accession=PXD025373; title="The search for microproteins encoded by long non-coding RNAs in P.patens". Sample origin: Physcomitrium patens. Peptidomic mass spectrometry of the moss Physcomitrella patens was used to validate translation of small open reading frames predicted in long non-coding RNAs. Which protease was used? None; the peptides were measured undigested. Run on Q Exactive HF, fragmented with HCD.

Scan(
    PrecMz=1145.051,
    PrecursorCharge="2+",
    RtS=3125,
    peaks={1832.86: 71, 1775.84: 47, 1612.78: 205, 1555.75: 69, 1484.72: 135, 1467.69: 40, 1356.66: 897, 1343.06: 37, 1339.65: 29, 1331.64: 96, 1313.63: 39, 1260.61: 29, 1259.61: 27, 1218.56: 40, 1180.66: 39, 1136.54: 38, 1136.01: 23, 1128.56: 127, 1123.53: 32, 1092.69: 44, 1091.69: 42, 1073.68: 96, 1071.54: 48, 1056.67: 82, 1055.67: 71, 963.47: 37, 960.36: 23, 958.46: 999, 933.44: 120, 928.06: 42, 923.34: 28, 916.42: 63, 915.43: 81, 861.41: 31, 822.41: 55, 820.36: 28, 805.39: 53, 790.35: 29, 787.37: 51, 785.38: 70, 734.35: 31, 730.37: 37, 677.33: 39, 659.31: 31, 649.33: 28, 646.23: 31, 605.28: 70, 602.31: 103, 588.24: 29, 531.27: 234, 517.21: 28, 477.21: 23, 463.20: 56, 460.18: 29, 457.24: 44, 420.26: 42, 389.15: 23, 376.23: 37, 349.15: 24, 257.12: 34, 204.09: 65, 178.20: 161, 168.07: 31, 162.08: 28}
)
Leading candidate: LSQQGYGAQPMGIPMQAPMQR
Conf.: 0.99
Modified residues: none; Formula: C97H157N29O29S3; Backbone bonds with an ion: 14 of 20; Species: Physcomitrium patens; Measured neutral mass: 2288.087 Da
Peaks accounted for:
257.12 → int QQ
349.15 → int QGY
457.24 → b4+
477.21 → int QQGY
531.27 → y4+
602.31 → y5+
649.33 → a6+
659.31 → b6-H2O+
677.33 → b6+
730.37 → y6+
734.35 → b7+
787.37 → b8-H2O+
805.39 → b8+
861.41 → y7+
915.43 → b9-H2O+
916.42 → b9-NH3+
933.44 → b9+
958.46 → y8+
1071.54 → y9+
1128.56 → y10+
1136.54 → prec-NH3++
1218.56 → b12+
1259.61 → y11+
1260.61 → y11+ isotope
1313.63 → b13-H2O+
1331.64 → b13+
1356.66 → y12+
1467.69 → y13-NH3+
1484.72 → y13+
1555.75 → y14+
1612.78 → y15+
1775.84 → y16+
1832.86 → y17+